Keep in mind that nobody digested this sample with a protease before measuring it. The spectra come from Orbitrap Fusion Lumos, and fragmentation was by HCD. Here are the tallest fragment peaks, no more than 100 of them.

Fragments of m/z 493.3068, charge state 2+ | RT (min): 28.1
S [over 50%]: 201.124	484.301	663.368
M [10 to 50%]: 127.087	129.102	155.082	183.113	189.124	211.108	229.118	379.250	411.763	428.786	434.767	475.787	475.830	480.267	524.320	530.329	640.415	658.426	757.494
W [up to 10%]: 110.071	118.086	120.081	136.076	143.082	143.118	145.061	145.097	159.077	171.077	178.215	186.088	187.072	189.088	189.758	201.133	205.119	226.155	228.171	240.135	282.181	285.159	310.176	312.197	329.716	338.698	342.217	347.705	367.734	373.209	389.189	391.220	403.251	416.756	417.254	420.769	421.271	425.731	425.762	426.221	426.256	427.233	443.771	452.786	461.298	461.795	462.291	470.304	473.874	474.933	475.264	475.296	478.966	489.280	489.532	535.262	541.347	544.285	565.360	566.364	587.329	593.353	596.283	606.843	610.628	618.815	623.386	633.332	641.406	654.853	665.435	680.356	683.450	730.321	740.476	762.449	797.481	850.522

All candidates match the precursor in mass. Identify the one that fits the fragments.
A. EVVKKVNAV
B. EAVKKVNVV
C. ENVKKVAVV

It is A, EVVKKVNAV.

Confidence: 99%
Fragment matches: 484.301 parent-H2O++ | 201.124 a2 | 757.494 y7 | 658.426 y6 | 229.118 b2 | 379.250 y7++ | 530.329 y5 | 428.786 y8++ | 189.124 y2 | 434.767 b8++ | 211.108 b2-H2O | 665.435 b6-H2O | 228.171 VK internal | 683.450 b6 | 425.762 b8-H2O++ | 426.256 b8-NH3++ | 186.088 NA internal | 566.364 b5-H2O | 310.176 b3-H2O | 118.086 y1 | 329.716 y6++ | 850.522 b8-H2O